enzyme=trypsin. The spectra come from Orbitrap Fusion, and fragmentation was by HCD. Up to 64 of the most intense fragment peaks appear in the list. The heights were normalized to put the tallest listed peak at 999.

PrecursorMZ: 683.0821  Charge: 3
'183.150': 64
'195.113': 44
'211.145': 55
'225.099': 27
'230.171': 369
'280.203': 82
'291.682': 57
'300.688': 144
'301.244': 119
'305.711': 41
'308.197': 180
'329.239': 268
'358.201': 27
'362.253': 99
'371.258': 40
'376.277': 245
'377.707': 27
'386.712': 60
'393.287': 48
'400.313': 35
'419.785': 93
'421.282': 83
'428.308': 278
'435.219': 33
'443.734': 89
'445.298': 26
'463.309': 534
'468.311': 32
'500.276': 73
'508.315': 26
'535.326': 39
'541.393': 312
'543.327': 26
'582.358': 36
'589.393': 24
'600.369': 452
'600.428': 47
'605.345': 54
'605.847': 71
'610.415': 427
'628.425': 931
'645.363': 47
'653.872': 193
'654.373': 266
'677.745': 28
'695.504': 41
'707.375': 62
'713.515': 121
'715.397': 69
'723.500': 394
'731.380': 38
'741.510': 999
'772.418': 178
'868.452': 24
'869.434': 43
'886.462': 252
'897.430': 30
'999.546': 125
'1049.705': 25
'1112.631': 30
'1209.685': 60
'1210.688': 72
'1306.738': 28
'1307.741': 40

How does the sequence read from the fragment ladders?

Precursor m/z 683.0821, charge 3+, neutral mass 2046.224 Da.

y series (read from the C-terminus; start 19.018, water plus a proton):
y1 376.277: +357.259 = K(+229.16)
y2 463.309: +87.032 = S
y3 600.369: +137.060 = H
y4 715.397: +115.028 = D
y5 772.418: +57.021 = G
y6 886.462: +114.044 = N
y7 999.546: +113.084 = L/I
y8 1112.631: +113.085 = L/I
y9 1209.685: +97.054 = P
y10 1306.738: +97.053 = P
Gap between the last y ion and the whole peptide (MH+): 740.49 = an unread stretch

In the b series, reading runs from the N-terminus and begins at a proton (1.007):
b1 329.239: +328.232 = V with the terminal +229.16
b2 428.308: +99.069 = V
b3 541.393: +113.085 = L/I
b4 628.425: +87.032 = S
b5 741.510: +113.085 = L/I

The peptide [TMT6plex]-VVLSLPPIINGDHSK[TMT6plex] is the match, with a theoretical mass of 2046.224 Da. The masses do not tell L from I, so that choice is not read from the ladders.

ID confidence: 99%
Annotated peaks: y1 (376.277), y2 (463.309), y3 (600.369), y3^2+ (300.688), y4 (715.397), y4^2+ (358.201), y5 (772.418), y5^2+ (386.712), y6 (886.462), y6^2+ (443.734), y7 (999.546), y7^2+ (500.276), y8 (1112.631), y9 (1209.685), y9^2+ (605.345), y10 (1306.738), y10^2+ (653.872), b1 (329.239), b2 (428.308), b3 (541.393), b4 (628.425), b5 (741.510), y2-18 (445.298), y3-18 (582.358), y3-18^2+ (291.682), y5-18^2+ (377.707), y6-18 (868.452), y6-17 (869.434), y6-17^2+ (435.219), y10-17^2+ (645.363), b4-18 (610.415), b5-18 (723.500), a1 (301.244), a2 (400.313), a4 (600.428), a5 (713.515), int(LP-28) (183.150), int(PP) (195.113), int(LP) (211.145), int(HS) (225.099), int(LPP) (308.197), int(LPPI) (421.282), int(PPIIN) (535.326), tag ion (230.171), y9^2+ isotope (605.847), y10^2+ isotope (654.373), y9 isotope (1210.688), y10 isotope (1307.741)